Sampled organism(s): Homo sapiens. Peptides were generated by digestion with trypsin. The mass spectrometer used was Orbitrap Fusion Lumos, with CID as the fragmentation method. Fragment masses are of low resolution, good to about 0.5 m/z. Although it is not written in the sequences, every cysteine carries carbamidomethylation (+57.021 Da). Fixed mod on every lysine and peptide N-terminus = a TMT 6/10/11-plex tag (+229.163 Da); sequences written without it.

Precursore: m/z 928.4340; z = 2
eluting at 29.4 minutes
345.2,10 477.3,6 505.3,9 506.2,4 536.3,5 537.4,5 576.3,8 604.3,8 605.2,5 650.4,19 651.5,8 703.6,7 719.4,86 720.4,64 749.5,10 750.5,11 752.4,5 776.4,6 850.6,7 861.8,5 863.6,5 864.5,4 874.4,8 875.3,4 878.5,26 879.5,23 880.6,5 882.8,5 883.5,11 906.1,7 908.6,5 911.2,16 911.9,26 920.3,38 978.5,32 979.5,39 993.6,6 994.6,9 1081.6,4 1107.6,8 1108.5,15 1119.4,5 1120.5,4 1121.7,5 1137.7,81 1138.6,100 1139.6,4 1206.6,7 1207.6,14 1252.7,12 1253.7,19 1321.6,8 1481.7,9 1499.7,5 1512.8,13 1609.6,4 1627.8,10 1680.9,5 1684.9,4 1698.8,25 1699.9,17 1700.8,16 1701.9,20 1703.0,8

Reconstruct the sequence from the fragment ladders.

At charge 2+, a precursor m/z of 928.4340 gives a neutral mass of 1854.853 Da.

y-ion series, C-terminus onward, starting at 19.018 (water plus a proton):
y2 536.3: +517.3 = a gap that could be C(+57.02) + K(+229.16)
y3 650.4: +114.1 = N
y4 749.5: +99.1 = V
y5 878.5: +129.0 = E
y6 993.6: +115.1 = D
y8 1137.7: +144.1 = a gap that could be G + S
y9 1252.7: +115.0 = D
The gap from the last y ion to the whole peptide (MH+) is 603.2, which corresponds to a gap of unknown composition

b series, read from the N-terminus, starting from a proton (1.007):
b1 345.2: +344.2 = D with the terminal +229.16
b2 505.3: +160.1 = C(+57.02)
b3 604.3: +99.0 = V
b4 719.4: +115.1 = D
b5 776.4: +57.0 = G
b7 978.5: +202.1 = a gap that could be A + M, or D + S, or T + T
b8 1107.6: +129.1 = E
b9 1206.6: +99.0 = V
Gap between the last b ion and the whole peptide (MH+, less water): 631.3 = a gap of unknown composition

Given the precursor mass, the b ion at 776.4 and the y ion at 993.6 break bonds that are 86.9 apart: S

These singly charged ions give only part of the sequence: DCVDGSDEVN[gap 517.3].

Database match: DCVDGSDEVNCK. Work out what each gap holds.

- C[+57.0215]K[+229.1629]: calculated 517.289, observed 517.3
Total: 1854.849 Da calculated, 1854.853 Da from the precursor.

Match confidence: 0.99
Peaks accounted for: 345.2 [b1], 477.3 [a2], 505.3 [b2], 536.3 [y2], 576.3 [a3], 604.3 [b3], 650.4 [y3], 651.5 [y3 M+1], 719.4 [b4], 749.5 [y4], 776.4 [b5], 878.5 [y5], 978.5 [b7], 993.6 [y6], 1107.6 [b8], 1137.7 [y8], 1206.6 [b9], 1252.7 [y9]